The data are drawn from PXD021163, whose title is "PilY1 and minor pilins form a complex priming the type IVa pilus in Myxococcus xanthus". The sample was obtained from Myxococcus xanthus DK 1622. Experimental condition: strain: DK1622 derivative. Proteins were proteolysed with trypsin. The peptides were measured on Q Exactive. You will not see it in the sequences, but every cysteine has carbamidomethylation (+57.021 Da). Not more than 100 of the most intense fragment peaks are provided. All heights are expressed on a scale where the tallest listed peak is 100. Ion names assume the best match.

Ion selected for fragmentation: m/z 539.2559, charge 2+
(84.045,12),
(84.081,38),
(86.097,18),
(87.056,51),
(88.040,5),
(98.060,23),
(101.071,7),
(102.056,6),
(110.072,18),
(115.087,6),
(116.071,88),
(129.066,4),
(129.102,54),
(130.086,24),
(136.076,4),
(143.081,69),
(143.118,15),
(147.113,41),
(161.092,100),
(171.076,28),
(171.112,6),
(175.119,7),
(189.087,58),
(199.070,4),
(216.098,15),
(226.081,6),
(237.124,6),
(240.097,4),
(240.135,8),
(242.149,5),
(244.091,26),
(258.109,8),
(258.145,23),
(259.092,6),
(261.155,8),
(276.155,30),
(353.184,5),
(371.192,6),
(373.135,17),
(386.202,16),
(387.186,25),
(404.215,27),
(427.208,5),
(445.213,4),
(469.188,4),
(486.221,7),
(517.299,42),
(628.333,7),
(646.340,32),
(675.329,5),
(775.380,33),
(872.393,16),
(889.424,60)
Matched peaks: 161.09 a2, 889.42 y7, 189.09 b2, 129.10 y1-H2O, 87.06 immonium N, 517.30 y4, 147.11 y1, 84.08 immonium K-NH3, 775.38 y6, 646.34 y5, 276.16 y2, 171.08 b2-H2O, 404.22 y3, 244.09 internal NE, 387.19 y3-NH3, 130.09 y1-NH3, 258.15 y2-H2O, 86.10 immonium L/I, 373.14 internal NEE, 872.39 y7-NH3, 386.20 y3-H2O, 216.10 internal TN, 84.05 immonium E-H2O, 258.11 internal QE, 628.33 y5-H2O, 101.07 immonium Q, 486.22 internal NEEL, 102.06 immonium E, 226.08 internal NE-H2O, 371.19 internal ELQ, 259.09 internal EE, 242.15 internal LQ, 353.18 internal ELQ-H2O, 240.10 internal QE-H2O, 445.21 y7²⁺
Top hit: STNEELQEK (0.99)
PTMs: none; Elemental formula: C43H72N12O20; Precursor error: -1.2 ppm; Bonds covered: 7 of 8; Organism: Myxococcus xanthus